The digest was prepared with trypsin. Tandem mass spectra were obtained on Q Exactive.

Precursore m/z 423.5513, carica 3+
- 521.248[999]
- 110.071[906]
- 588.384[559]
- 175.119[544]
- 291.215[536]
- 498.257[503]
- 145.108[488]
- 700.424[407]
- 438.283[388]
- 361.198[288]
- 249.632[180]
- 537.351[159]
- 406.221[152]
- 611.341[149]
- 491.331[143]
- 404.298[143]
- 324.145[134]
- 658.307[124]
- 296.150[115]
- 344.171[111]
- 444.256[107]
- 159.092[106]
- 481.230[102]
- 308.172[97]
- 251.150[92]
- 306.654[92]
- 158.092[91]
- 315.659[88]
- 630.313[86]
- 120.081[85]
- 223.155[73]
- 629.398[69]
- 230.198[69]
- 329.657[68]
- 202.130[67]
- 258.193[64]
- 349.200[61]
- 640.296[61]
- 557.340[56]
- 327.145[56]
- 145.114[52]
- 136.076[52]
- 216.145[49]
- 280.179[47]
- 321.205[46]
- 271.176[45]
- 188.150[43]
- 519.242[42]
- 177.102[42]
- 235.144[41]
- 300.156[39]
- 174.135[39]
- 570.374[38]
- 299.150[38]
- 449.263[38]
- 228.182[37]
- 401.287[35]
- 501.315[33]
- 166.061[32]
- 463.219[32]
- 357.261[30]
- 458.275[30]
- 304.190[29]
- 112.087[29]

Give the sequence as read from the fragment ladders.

Charge 3+ and m/z 423.5513 put the neutral mass of the precursor at 1267.632 Da.

y series, C-terminal residue first, counted from water plus a proton (19.018):
y1 175.119: +156.101 = R
y2 361.198: +186.079 = W
y3 498.257: +137.059 = H
y4 611.341: +113.084 = L/I
Whole peptide (MH+) minus the last y ion: 657.30 = a gap that this step does not resolve

Reading the b ions from the N-terminus, with a proton (1.007) as the start:
b1 202.130: +201.123 = G with the terminal +144.10
b2 349.200: +147.070 = F
b3 406.221: +57.021 = G
b4 521.248: +115.027 = D
b5 658.307: +137.059 = H

The spectrum is assigned to (+144.10)-GFGDHIHWR, calculated mass 1267.633 Da. The steps do not tell L from I, so the letters chosen there are not shown by the ladders.

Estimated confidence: confident, 99%
Labelled peaks: 175.119 [y1 +R], 361.198 [y2 +W], 498.257 [y3 +H], 249.632 [y3 2+], 611.341 [y4 +I], 202.130 [b1 +(+144.10)-G], 349.200 [b2 +F], 406.221 [b3 +G], 521.248 [b4 +D], 658.307 [b5 +H], 329.657 [b5 2+], 158.092 [y1-NH3], 344.171 [y2-NH3], 481.230 [y3-NH3], 640.296 [b5-H2O], 174.135 [a1], 321.205 [a2], 630.313 [a5], 223.155 [int HI-CO], 251.150 [int HI], 296.150 [int HW-CO], 324.145 [int HW], 110.071 [immonium H], 112.087 [immonium R-NH3], 120.081 [immonium F], 159.092 [immonium W], 145.108 [tag ion]